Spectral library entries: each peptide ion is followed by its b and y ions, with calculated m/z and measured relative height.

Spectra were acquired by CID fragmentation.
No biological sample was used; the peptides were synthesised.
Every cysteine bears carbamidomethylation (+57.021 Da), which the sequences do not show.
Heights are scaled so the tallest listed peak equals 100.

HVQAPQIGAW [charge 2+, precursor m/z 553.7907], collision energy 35
205.097,38 "y1"
237.135,1 "b2"
267.145,1 "b5++"
276.134,8 "y2"
331.174,1 "b6++"
333.156,17 "y3"
365.193,3 "b3"
387.716,4 "b7++"
416.227,48 "b8++"
436.230,26 "b4"
446.240,23 "y4"
451.746,64 "b9++"
533.283,1 "b5"
574.298,1 "y5"
661.342,30 "b6"
671.351,29 "y6"
742.388,5 "y7"
774.426,43 "b7"
831.447,14 "b8"
870.447,1 "y8"
902.484,100 "b9"
969.515,1 "y9"

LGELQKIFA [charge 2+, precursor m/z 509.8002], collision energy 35
171.113,4 "b2"
237.123,45 "y2"
300.155,14 "b3"
303.684,1 "y5++"
335.200,1 "b6++"
350.207,3 "y3"
360.226,1 "y6++"
391.742,8 "b7++"
413.239,14 "b4"
424.747,4 "y7++"
453.258,2 "y8++"
465.276,58 "b8++"
478.302,19 "y4"
541.298,23 "b5"
606.361,21 "y5"
669.393,11 "b6"
719.445,16 "y6"
782.477,100 "b7"
848.488,6 "y7"
905.509,7 "y8"
929.545,7 "b8"

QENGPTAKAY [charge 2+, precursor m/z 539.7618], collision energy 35
182.081,33 "y1"
253.118,35 "y2"
258.108,12 "b2"
277.153,1 "y5++"
325.679,7 "y6++"
354.190,3 "y7++"
372.151,4 "b3"
381.213,100 "y3"
411.211,13 "y8++"
413.706,9 "b8++"
429.173,6 "b4"
449.225,55 "b9++"
452.250,37 "y4"
475.733,4 "y9++"
526.226,7 "b5"
553.298,7 "y5"
627.273,3 "b6"
650.351,33 "y6"
698.310,5 "b7"
707.372,25 "y7"
821.415,28 "y8"
826.405,17 "b8"
897.442,9 "b9"
950.458,2 "y9"

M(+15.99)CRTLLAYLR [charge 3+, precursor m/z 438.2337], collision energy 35
144.605,1 "y2++"
175.119,3 "y1"
226.137,3 "y3++"
232.591,1 "b3++"
261.655,12 "y4++"
283.115,5 "b4++"
288.203,11 "y2"
308.073,75 "b2"
318.197,28 "y5++"
339.657,46 "b5++"
396.199,76 "b6++"
425.263,2 "y7++"
431.717,20 "b7++"
451.266,54 "y3"
464.174,1 "b3"
503.314,9 "y8++"
513.249,4 "b8++"
522.303,100 "y4"
565.222,6 "b4"
569.791,2 "b9++"
583.329,6 "y9++"
635.388,47 "y5"
678.306,34 "b5"
748.472,2 "y6"
791.390,8 "b6"
849.519,1 "y7"
862.427,2 "b7"
1025.491,1 "b8"

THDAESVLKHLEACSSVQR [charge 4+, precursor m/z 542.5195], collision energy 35
175.119,4 "y1"
201.627,1 "y3++"
239.114,18 "b2"
245.143,2 "y4++"
277.614,1 "b5++"
288.659,13 "y5++"
303.178,27 "y2"
321.130,2 "b6++"
354.141,4 "b3"
368.674,22 "y6++"
370.664,5 "b7++"
373.524,3 "b10+++"
396.193,4 "y10+++"
402.246,33 "y3"
404.193,14 "y7++"
411.219,4 "b11+++"
425.178,7 "b4"
454.233,54 "b12+++"
468.714,11 "y8++"
476.586,8 "y12+++"
477.912,53 "b13+++"
489.278,54 "y4"
491.254,2 "b9++"
509.608,7 "y13+++"
525.256,36 "y9++"
531.256,77 "b14+++"
538.619,1 "y14+++"
554.221,14 "b5"
560.267,15 "b15+++"
576.310,100 "y5"
581.633,1 "y15+++"
589.277,4 "b16+++"
593.785,7 "y10++"
605.312,6 "y16+++"
616.325,20 "b11++"
622.300,4 "b17+++"
641.253,18 "b6"
643.655,50 "y17+++"
657.833,13 "y11++"
664.986,6 "b18+++"
680.846,49 "b12++"
689.341,5 "y18+++"
714.375,25 "y12++"
716.365,33 "b13++"
736.341,26 "y6"
740.321,22 "b7"
763.909,5 "y13++"
796.380,20 "b14++"
807.378,29 "y7"
807.425,29 "y14++"
839.896,5 "b15++"
853.405,7 "b8"
883.412,4 "b16++"
907.465,1 "y16++"
936.420,4 "y8"
981.500,1 "b9"
1049.504,1 "y9"